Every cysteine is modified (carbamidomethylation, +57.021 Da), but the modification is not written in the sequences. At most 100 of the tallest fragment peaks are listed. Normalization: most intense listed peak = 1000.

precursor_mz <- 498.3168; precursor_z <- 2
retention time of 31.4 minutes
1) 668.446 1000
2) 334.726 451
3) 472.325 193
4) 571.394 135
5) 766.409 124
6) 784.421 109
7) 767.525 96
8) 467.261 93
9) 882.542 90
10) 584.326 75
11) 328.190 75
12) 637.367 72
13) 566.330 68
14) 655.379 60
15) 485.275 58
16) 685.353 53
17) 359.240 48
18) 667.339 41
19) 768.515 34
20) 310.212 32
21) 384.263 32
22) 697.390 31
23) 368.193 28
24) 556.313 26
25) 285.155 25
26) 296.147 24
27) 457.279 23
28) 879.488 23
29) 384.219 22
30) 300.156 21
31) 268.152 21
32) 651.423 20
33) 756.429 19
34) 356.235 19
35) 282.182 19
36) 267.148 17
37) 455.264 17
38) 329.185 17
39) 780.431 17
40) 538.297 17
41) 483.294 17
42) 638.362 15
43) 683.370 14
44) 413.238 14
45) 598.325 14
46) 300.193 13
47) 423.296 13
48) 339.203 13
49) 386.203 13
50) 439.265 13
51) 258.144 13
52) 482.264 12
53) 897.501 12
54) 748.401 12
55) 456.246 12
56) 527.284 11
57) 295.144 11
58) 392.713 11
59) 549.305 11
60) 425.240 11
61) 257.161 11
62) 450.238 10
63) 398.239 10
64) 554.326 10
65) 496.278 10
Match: LDVPVLLAR
ID confidence: confident, 99%
Monoisotopic mass: 994.6175 Da
Mass error: +1.5 ppm
Explained intensity: 58%
Backbone bonds with an ion: 6 of 8
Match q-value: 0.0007
Protein match: Nucleotidyltransferase family protein (MXAN_1047, Q1DDG5)
Residues: 270-278
Species: Myxococcus xanthus
Measured neutral mass: 994.619 Da
Peptide ends: one end was not made by the enzyme
Peaks accounted for:
a3 300.193
internal PVL 310.212
b3 328.190
y6++ 334.726
y3 359.240
y7++ 384.263
internal PVLL 423.296
b4 425.240
y4 472.325
y5 571.394
y6-NH3 651.423
y6 668.446
y8 882.542

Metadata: Biological source: Myxococcus xanthus DK 1622. Conditions of this sample: strain: DK1622 background; material: cells. Protein cleavage by trypsin. Note that the data were acquired on Orbitrap Exploris 480 with HCD fragmentation.